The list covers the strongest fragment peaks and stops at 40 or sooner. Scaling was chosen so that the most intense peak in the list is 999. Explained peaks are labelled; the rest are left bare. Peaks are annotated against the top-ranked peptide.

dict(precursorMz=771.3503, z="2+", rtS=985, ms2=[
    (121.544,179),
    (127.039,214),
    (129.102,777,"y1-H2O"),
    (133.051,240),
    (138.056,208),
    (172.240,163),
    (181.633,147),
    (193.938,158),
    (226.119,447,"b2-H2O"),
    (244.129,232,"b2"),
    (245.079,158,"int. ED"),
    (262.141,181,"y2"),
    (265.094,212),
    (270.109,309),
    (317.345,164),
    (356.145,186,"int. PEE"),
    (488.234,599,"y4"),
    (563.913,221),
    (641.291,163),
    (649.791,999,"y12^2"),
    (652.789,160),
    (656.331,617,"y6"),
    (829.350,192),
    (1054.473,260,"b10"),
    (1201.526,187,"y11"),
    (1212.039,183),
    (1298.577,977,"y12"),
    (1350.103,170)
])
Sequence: DKPEEESAPAPEDK
Certainty: 0.90
Mods: none | Elemental formula: C64H100N16O28 | Monoisotopic mass: 1540.6893 Da | Share of listed intensity explained: 65% | Bonds covered: 5 of 13 | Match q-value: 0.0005 | Residues the ladder does not order: D1-K2, E4-A8, P9-A10, P11-E12, D13-K14

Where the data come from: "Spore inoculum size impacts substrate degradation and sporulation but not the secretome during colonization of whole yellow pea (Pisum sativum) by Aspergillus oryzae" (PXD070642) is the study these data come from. Species listed for the study: Lathyrus oleraceus and Aspergillus oryzae RIB40. Experimental condition: material: aqueous extract of colonized pea; time: 7 days; medium: whole yellow pea (solid-state fermentation). The proteins were cleaved with trypsin. The measurements were made on Orbitrap Exploris 480.